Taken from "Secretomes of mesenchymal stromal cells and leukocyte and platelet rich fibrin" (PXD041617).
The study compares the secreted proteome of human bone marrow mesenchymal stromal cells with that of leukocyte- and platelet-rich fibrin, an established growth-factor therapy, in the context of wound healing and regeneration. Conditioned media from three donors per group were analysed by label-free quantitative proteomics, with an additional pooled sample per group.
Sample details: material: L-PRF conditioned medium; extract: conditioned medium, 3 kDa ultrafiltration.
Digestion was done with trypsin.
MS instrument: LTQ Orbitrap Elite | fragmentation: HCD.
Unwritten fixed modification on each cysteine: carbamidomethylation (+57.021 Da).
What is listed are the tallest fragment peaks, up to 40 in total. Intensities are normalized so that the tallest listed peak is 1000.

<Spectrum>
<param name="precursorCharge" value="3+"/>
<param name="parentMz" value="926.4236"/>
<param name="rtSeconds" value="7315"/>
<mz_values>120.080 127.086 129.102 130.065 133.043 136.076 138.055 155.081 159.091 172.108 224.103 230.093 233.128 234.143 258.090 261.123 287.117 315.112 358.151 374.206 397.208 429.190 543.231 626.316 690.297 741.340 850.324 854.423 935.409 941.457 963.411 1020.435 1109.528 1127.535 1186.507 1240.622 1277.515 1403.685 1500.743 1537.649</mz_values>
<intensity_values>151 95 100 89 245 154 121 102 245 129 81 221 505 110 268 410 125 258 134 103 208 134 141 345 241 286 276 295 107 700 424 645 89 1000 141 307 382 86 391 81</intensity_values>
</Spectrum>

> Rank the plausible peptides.
1. GYHANFCLGPCPYIWSLDTQYSK - 99%

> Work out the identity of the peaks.
| m/z | ion |
|---|---|
| 120.080 | F immonium |
| 127.086 | int GP-CO |
| 129.102 | y1-H2O |
| 133.043 | C(cam) immonium |
| 136.076 | Y immonium |
| 155.081 | int GP |
| 159.091 | W immonium |
| 233.128 | int PY-CO |
| 234.143 | y2 |
| 258.090 | int PC |
| 261.123 | int PY |
| 315.112 | int GPC |
| 358.151 | b3 |
| 374.206 | int PYI |
| 397.208 | y3 |
| 429.190 | b4 |
| 543.231 | b5 |
| 626.316 | y5 |
| 690.297 | b6 |
| 741.340 | y6 |
| 850.324 | b7 |
| 854.423 | y7 |
| 941.457 | y8 |
| 963.411 | b8 |
| 1020.435 | b9 |
| 1109.528 | y9-H2O |
| 1127.535 | y9 |
| 1240.622 | y10 |
| 1277.515 | b11 |
| 1403.685 | y11 |
| 1500.743 | y12 |
| 1537.649 | b13 |

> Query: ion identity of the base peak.
You are looking at y9 at m/z 1127.535, which corresponds to the last 9 residues (WSLDTQYSK), charge 1+.

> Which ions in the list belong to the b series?
b3, b4, b5, b6, b7, b8, b9, b11 and b13.